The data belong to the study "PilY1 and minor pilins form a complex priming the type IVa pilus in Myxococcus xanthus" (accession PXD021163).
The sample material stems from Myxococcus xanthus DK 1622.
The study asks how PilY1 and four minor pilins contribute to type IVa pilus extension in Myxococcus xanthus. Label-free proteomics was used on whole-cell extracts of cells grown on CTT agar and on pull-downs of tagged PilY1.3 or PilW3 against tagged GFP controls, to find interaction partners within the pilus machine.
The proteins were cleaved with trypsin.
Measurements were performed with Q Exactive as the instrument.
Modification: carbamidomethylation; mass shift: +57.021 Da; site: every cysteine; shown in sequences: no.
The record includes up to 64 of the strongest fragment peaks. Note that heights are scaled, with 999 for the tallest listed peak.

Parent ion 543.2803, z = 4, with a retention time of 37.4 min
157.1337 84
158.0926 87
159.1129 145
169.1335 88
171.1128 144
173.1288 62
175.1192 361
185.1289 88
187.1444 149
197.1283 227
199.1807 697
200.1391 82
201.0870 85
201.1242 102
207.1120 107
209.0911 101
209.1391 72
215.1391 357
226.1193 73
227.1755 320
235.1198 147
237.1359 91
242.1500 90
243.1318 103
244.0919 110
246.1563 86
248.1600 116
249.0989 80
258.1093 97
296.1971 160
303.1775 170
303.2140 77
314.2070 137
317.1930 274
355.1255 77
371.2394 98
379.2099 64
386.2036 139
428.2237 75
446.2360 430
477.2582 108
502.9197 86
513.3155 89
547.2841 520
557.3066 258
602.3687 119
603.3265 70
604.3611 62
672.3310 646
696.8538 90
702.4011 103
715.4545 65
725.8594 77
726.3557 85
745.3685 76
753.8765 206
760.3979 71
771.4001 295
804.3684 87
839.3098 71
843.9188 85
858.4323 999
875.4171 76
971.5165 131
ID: EIIQHVLSHTHDNVTEAAR
Confidence: almost certain, 99%
PTMs: none; Theoretical neutral mass: 2169.0927 Da; Precursor error: -0.3 ppm; Cleavages seen: 10 of 18; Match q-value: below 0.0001; Neutral mass: 2169.092 Da
Fragment matches: 547.28 -> y5; 446.24 -> y4; 175.12 -> y1; 215.14 -> a2; 317.19 -> y3; 753.88 -> b13-H2O++; 243.13 -> b2; 696.85 -> b12-H2O++; 158.09 -> y1-NH3; 246.16 -> y2; 726.36 -> y13++ 13C; 843.92 -> y15++; 725.86 -> y13++; 875.42 -> y8; 428.22 -> y4-H2O; 760.40 -> y7; 603.33 -> b5-H2O; 379.21 -> int(IQH)